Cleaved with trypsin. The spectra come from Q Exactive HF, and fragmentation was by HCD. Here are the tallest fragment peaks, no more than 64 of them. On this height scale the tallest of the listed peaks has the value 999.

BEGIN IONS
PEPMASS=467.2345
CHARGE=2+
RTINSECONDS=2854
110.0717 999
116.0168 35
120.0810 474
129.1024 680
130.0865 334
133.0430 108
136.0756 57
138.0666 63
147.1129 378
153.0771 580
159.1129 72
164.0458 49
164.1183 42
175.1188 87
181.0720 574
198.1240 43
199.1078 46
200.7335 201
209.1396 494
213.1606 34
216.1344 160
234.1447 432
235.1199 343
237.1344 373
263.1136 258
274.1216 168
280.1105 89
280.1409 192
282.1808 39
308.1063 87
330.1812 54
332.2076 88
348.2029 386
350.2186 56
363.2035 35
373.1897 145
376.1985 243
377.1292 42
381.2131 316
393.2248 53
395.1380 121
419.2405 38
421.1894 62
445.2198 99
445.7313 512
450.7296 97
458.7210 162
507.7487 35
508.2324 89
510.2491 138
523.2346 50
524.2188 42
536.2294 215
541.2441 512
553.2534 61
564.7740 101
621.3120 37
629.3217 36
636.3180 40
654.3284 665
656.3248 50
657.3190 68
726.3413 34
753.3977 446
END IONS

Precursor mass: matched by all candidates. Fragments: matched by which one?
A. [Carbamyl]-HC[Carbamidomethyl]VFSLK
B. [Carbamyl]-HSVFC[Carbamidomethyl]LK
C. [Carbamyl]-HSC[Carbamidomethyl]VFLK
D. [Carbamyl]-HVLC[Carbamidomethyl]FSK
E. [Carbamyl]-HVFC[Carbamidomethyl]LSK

Chosen: D ([Carbamyl]-HVLC[Carbamidomethyl]FSK). Matching b and y ions: 3 for A, 3 for B, 3 for C, 10 for D and 6 for E.

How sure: 0.90
Interpreted peaks: {"imm. H": 110.0717, "imm. F": 120.0810, "y1-H2O": 129.1024, "y1-NH3": 130.0865, "imm. C(cam)": 133.0430, "y1": 147.1129, "a1": 153.0771, "b1": 181.0720, "int(VL)": 213.1606, "y2-H2O": 216.1344, "y2": 234.1447, "int(LC[Carbamidomethyl])": 274.1216, "int(C[Carbamidomethyl]F-CO)": 280.1105, "b2": 280.1409, "int(C[Carbamidomethyl]F)": 308.1063, "y3-H2O": 363.2035, "int(VLC[Carbamidomethyl])": 373.1897, "int(C[Carbamidomethyl]FS-H2O)": 377.1292, "y3": 381.2131, "b3": 393.2248, "int(C[Carbamidomethyl]FS)": 395.1380, "int(LC[Carbamidomethyl]F)": 421.1894, "precursor-NH3++": 458.7210, "y4-H2O": 523.2346, "y4-NH3": 524.2188, "y4": 541.2441, "b4": 553.2534, "y5-H2O": 636.3180, "y5": 654.3284, "y6": 753.3977}